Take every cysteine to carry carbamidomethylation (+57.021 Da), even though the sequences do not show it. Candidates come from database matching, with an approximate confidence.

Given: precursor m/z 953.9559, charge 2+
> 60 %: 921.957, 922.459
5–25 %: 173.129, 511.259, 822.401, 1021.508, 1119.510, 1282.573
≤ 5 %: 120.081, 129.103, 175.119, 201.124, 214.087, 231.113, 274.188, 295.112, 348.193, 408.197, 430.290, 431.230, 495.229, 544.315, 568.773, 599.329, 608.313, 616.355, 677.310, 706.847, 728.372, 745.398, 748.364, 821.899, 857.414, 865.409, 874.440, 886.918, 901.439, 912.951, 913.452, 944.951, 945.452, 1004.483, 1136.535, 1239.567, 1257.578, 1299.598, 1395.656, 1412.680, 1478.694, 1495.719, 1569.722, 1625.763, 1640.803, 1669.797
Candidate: SIFM[Oxidation]LYDFEEGERVR (prob. 99%)
Modifications: oxidation on M4 | Theoretical neutral mass: 1905.8931 Da | Backbone bonds with an ion: 12 of 14
Annotated peaks:
| m/z | ion |
|---|---|
| 175.119 | y1 +R |
| 274.188 | y2 +V |
| 430.290 | y3 +R |
| 616.355 | y5 +GE |
| 745.398 | y6 +E |
| 874.440 | y7 +E |
| 1021.508 | y8 +F |
| 511.259 | y8++ |
| 1136.535 | y9 +D |
| 568.773 | y9++ |
| 1299.598 | y10 +Y |
| 1412.680 | y11 +L |
| 706.847 | y11++ |
| 201.124 | b2 +SI |
| 348.193 | b3 +F |
| 495.229 | b4 +M[Oxidation] |
| 608.313 | b5 +L |
| 599.329 | y5-NH3 |
| 728.372 | y6-NH3 |
| 857.414 | y7-NH3 |
| 1004.483 | y8-NH3 |
| 1119.510 | y9-NH3 |
| 1282.573 | y10-NH3 |
| 1395.656 | y11-NH3 |
| 1495.719 | y12-CH4SO |
| 901.439 | y14-H2O++ |
| 431.230 | b4-CH4SO |
| 544.315 | b5-CH4SO |
| 822.401 | b7-CH4SO |
| 1569.722 | b13-CH4SO |
| 173.129 | a2 |
| 921.957 | prec-CH4SO++ |
| 944.951 | prec-H2O++ |
| 408.197 | internal IFM[Oxidation] |
| 120.081 | imm(F) |
| 922.459 | prec-CH4SO++ 13C |
| 945.452 | prec-H2O++ 13C |

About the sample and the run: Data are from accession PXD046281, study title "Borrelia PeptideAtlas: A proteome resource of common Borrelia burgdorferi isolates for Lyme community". Taxonomy: Borreliella burgdorferi. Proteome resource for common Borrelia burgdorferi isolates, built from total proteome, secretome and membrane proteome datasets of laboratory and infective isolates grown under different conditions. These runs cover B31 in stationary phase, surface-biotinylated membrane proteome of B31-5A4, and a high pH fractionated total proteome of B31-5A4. Recorded for this sample: run type: fraction series; strain: B31-5A4; extract: total proteome, high pH reversed-phase fractionation; fraction: fraction 2.